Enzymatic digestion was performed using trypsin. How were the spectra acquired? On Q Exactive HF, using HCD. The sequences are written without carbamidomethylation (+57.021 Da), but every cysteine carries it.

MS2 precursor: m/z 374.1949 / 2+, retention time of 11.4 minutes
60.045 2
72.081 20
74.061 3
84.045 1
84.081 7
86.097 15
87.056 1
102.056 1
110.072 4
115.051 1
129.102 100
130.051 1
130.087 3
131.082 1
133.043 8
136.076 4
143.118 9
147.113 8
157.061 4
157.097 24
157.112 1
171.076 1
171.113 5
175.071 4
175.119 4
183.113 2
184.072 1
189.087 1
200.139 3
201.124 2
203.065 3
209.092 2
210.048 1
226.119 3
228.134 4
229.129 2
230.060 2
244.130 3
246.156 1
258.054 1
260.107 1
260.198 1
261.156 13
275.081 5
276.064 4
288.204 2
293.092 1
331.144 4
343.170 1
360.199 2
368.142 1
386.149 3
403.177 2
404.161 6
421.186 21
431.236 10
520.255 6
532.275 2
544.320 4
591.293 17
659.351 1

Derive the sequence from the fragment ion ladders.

The neutral mass calculated from the precursor m/z 374.1949 and charge 2+ is 746.375 Da.

y series, C-terminal residue first, counted from water plus a proton (19.018):
y1 147.113: +128.095 = K
y2 261.156: +114.043 = N
y3 421.186: +160.030 = C(+57.02)
y4 520.255: +99.069 = V
y5 591.293: +71.038 = A
How far from the last y ion to MH+? 156.09 = possibly R, or G + V

b series (read from the N-terminus; start 1.007, a proton):
b ion 157.097: +156.090 = possibly R, or G + V
b ion 228.134: +71.037 = A

Together the steps give <156.090>AVCNK, with each open stretch written as its mass.

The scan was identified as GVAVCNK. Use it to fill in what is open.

156.090 Da is GV, whose residues add up to 156.090.
Calculated mass 746.375 Da; observed 746.375 Da.

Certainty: 0.99
Identified fragments: a2 at 129.102; b2 at 157.097; y3 at 421.186; imm V at 72.081; y5 at 591.293; y2 at 261.156; VA-CO internal at 143.118; imm C(cam) at 133.043; y1 at 147.113; imm K-NH3 at 84.081; y4 at 520.255; y3-NH3 at 404.161; CN internal at 275.081; VA internal at 171.113; b3 at 228.134; AVC internal at 331.144; a3 at 200.139; y1-NH3 at 130.087; y2-NH3 at 244.130; y3-H2O at 403.177; imm N at 87.056; VC internal at 260.107